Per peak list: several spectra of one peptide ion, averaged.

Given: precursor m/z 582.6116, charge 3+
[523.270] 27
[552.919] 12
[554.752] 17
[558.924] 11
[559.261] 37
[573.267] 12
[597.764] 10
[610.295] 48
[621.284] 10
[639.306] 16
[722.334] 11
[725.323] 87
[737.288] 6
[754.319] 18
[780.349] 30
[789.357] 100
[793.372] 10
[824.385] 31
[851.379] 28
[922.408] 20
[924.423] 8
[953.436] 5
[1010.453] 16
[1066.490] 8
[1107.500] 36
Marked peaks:
mz,ion
523.270,y5
610.295,y6 +S
725.323,y7 +D
824.385,y8 +V
953.436,y9 +E
1010.453,y10 +G
1107.500,y11 +P
597.764,y12++ +S
789.357,y16++
558.924,y17+++ +P
639.306,b7
793.372,b9 +PG
922.408,b10 +E
780.349,y16-H2O++
621.284,b7-H2O
Shortlist: {"APPATNSPGEVDSGGRPH": 0.99}
PTMs: none
Formula: C72H112N24O27
Monoisotopic mass: 1744.8129 Da
Matched intensity: 74%
Bond coverage: 10 of 17
Residues whose order the peaks leave open: P3-N6, G14-H18

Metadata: organism=Zea mays. Ion dissociation was performed by CID.